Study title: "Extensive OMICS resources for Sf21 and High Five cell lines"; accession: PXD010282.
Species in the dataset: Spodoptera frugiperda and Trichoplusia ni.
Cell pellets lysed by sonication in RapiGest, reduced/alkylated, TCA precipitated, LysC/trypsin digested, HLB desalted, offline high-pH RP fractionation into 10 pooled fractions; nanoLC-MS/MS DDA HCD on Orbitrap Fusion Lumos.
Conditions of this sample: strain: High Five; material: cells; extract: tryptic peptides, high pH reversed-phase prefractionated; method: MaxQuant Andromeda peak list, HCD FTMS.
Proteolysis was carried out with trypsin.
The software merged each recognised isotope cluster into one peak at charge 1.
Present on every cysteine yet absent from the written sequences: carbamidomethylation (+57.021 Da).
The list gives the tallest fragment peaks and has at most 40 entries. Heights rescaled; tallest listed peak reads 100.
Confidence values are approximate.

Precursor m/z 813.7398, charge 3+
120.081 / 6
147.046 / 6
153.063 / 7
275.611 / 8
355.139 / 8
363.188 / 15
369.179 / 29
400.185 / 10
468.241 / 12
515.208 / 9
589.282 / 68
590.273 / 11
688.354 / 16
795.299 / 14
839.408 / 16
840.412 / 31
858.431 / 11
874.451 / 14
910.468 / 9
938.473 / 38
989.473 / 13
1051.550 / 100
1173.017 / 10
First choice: (pyro)-QSLGVFSHVIPSNTDSVVPESEK (fairly high, 90%)
Formula: C107H167N27O38
Bond coverage: 10 of 22
Peak annotations: 120.081 -> F immonium, 363.188 -> y3, 369.179 -> b4, 400.185 -> int PSNT, 468.241 -> b5, 515.208 -> int PSNTD, 589.282 -> y5, 688.354 -> y6, 839.408 -> b8, 874.451 -> y8, 938.473 -> b9, 989.473 -> y9, 1051.550 -> b10